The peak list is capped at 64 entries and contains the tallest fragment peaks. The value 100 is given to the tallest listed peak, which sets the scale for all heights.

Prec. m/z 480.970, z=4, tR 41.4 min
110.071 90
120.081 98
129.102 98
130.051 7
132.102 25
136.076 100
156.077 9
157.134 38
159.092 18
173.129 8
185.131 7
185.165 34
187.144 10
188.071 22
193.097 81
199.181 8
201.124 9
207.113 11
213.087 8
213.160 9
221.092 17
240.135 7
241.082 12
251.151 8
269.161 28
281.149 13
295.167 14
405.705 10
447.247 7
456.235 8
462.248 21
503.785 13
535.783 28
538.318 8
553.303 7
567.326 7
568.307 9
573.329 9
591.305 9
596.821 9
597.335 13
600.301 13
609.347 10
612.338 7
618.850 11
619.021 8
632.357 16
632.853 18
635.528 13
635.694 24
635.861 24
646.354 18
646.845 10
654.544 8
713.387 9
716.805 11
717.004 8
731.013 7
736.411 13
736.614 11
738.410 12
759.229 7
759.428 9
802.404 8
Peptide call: GYEENEEFLRTM[+15.9949]HHL 99%
PTMs: oxidation on M12
Chemical formula: C83H121N23O28S
Intensity explained: 44%
Bond coverage: 8 of 14
Taxon: Homo sapiens
Observed mass: 1919.851 Da
Stretches of unproven order: G1-Y2, E3-E6, R10-M12
Fragment ions:
- H immonium, 110.071
- F immonium, 120.081
- y1, 132.102
- y3³⁺, 136.076
- a2, 193.097
- b2, 221.092
- y2-H2O, 251.151
- y2, 269.161
- y6²⁺, 405.705
- y7²⁺, 462.248
- y8-CH4SO²⁺, 503.785
- y8²⁺, 535.783
- y9-CH4SO²⁺, 568.307
- y9²⁺, 600.301

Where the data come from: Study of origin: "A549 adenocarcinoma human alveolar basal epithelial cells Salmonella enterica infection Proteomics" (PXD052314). Species in the dataset: Escherichia coli and Homo sapiens. The peptides under study were measured in the absence of a protease digestion step. Spectra were recorded on Orbitrap Exploris 480 using HCD fragmentation.